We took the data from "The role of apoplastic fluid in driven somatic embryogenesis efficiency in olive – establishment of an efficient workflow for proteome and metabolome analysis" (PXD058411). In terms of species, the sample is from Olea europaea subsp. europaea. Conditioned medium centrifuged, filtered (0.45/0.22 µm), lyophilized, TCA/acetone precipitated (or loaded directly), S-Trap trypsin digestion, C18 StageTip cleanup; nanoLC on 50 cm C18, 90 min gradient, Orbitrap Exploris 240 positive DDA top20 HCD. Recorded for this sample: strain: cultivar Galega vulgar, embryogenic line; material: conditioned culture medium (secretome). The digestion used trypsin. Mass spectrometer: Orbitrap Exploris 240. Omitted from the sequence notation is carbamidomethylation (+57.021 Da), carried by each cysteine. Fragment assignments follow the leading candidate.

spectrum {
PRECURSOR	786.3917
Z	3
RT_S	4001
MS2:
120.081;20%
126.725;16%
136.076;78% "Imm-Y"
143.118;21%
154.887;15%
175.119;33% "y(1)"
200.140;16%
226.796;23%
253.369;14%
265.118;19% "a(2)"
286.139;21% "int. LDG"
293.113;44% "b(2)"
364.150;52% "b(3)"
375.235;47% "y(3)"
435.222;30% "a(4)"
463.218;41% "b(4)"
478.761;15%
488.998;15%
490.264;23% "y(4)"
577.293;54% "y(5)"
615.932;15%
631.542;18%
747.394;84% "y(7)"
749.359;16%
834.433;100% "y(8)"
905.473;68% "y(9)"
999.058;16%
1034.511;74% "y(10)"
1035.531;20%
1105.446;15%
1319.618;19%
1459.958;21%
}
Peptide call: YEAVIDAYLDGLEASGLSDLSR, near certain
Elemental formula: C103H161N25O38 | Theoretical neutral mass: 2356.1434 Da | Matched intensity: 72% | Cleavages seen: 11 of 21 | Protein's organism: Olea europaea | Observed mass: 2356.153 Da | Order not fixed by the main ion series: Y1-E2, I5-L12, G16-L17, L20-S21